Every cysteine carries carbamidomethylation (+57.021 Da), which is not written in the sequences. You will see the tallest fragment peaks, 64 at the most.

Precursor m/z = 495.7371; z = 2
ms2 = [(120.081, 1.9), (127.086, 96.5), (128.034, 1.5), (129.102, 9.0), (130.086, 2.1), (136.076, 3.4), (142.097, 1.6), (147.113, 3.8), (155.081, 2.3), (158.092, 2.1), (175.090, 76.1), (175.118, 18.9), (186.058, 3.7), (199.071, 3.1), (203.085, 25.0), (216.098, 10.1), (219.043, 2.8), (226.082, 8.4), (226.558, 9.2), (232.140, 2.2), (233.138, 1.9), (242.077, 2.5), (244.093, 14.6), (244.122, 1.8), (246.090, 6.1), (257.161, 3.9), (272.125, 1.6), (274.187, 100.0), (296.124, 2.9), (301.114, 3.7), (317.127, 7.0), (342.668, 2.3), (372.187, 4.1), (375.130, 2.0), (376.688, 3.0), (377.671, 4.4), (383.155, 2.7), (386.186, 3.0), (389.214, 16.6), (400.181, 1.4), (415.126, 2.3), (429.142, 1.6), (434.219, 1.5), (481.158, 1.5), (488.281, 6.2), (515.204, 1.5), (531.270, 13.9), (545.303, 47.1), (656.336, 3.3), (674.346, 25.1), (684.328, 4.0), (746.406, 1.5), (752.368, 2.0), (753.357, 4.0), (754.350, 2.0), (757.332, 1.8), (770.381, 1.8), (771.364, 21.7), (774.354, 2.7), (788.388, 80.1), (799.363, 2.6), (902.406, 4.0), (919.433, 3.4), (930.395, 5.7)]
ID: AMNEGVDVR
How sure: firm
Competing matches: none in contention
Formula: C39H67N13O15S
Precursor mass error: -0.4 ppm
Backbone bonds with an ion: 8 of 8
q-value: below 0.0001
Species: Fervidobacterium pennivorans
Residues the ladder does not order: none
Identified fragments:
158.092,y1-NH3
175.090,a2
175.118,y1
203.085,b2
216.098,int(NE-CO)
226.082,int(NE-H2O)
244.093,int(NE)
246.090,int(MN)
257.161,y2-NH3
272.125,int(GVD)
274.187,y2
301.114,int(NEG)
317.127,b3
372.187,y3-NH3
375.130,int(MNE)
386.186,y7-NH3(2+)
389.214,y3
400.181,int(NEGV)
429.142,b4-NH3
488.281,y4
545.303,y5
656.336,y6-H2O
674.346,y6
770.381,y7-H2O
771.364,y7-NH3
788.388,y7
902.406,y8-NH3
919.433,y8

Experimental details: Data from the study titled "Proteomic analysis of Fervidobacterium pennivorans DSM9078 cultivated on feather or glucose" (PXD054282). organism=Fervidobacterium pennivorans DSM 9078. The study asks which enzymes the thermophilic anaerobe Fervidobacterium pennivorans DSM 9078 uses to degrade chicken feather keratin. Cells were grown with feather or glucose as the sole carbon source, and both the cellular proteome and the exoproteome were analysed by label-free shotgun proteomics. Recorded for this sample: strain: DSM 9078; genome: CP003260. Proteins were digested with trypsin. Which instrument? Orbitrap Exploris 480.